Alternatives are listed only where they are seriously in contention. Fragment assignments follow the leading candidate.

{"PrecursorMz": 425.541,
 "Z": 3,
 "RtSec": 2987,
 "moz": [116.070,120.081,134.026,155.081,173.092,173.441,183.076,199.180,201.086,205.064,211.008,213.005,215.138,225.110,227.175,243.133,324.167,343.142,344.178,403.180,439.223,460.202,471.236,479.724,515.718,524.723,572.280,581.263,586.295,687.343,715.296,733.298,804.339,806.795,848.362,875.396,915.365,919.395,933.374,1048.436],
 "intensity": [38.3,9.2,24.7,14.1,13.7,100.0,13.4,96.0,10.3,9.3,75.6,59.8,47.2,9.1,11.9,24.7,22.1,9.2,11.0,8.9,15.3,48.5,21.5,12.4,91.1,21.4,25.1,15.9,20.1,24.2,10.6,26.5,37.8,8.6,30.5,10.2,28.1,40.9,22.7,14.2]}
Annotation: y1 116.070, y3 439.223, y4 586.295, y5 687.343, y5^2+ 344.178, y6 848.362, y7 919.395, y7^2+ 460.202, y8 1048.436, y8^2+ 524.723, y9^2+ 581.263, b2 227.175, y8-H2O^2+ 515.718, a2 199.180, internal EA-CO 173.092, internal EA-H2O 183.076, internal EA 201.086, internal LE-CO 215.138, internal LE 243.133, internal HK[Carboxymethyl] 324.167, internal FHK[Carboxymethyl] 471.236, internal TFHK[Carboxymethyl] 572.280, Imm-F 120.081
Proposed peptide: LLEAC[Carboxymethyl]TFHK[Carboxymethyl]P
Confidence: 0.70
Next best: anything else 0.30
Precursor neutral mass: 1273.601 Da

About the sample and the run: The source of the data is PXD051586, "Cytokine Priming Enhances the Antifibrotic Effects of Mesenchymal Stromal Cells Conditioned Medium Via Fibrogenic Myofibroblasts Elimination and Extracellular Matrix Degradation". Species sampled: Homo sapiens. Sample conditions: strain: adipose-derived mesenchymal stromal cells; material: conditioned medium; treatment: none (resting); extract: proteins retained on 3 kDa filter. The proteins had been digested by trypsin. Instrument | Orbitrap Fusion.